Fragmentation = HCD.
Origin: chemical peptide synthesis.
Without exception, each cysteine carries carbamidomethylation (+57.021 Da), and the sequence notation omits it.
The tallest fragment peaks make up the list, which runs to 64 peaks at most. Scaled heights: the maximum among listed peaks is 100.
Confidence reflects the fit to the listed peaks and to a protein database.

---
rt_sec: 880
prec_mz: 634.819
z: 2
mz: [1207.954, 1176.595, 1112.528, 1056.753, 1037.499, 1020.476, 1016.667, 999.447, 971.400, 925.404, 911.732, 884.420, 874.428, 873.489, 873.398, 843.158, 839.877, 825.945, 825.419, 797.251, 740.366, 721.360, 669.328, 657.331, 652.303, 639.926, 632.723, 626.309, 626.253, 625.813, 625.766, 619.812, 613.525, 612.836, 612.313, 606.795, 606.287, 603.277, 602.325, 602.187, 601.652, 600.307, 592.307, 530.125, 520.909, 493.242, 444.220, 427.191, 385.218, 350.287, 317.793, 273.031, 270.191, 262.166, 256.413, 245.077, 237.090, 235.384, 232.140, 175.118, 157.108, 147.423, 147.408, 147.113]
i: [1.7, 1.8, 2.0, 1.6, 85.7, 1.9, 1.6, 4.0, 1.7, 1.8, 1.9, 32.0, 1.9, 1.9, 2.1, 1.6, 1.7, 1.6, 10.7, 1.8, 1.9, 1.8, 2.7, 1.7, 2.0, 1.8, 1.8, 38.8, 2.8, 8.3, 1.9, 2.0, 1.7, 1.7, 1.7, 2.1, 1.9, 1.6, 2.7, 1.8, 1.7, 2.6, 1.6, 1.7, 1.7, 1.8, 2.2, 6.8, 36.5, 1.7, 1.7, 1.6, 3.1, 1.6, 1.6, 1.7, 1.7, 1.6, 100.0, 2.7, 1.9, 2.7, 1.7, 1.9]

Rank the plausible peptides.
RLDGSAGPAPDGR (very high)

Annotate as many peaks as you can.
{"157.108": "y1-H2O", "175.118": "y1", "232.140": "y2", "270.191": "b2", "385.218": "b3", "427.191": "y4-NH3", "444.220": "y4", "600.307": "b6", "612.313": "y6", "625.813": "precursor-H2O++", "626.309": "precursor-NH3++", "652.303": "y7-NH3", "657.331": "b7", "669.328": "y7", "740.366": "y8", "825.419": "b9", "884.420": "y10", "999.447": "y11", "1020.476": "b11-NH3", "1037.499": "b11", "1112.528": "y12"}

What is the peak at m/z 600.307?
m/z 600.307: b6, the first 6 residues (RLDGSA), charge 1+.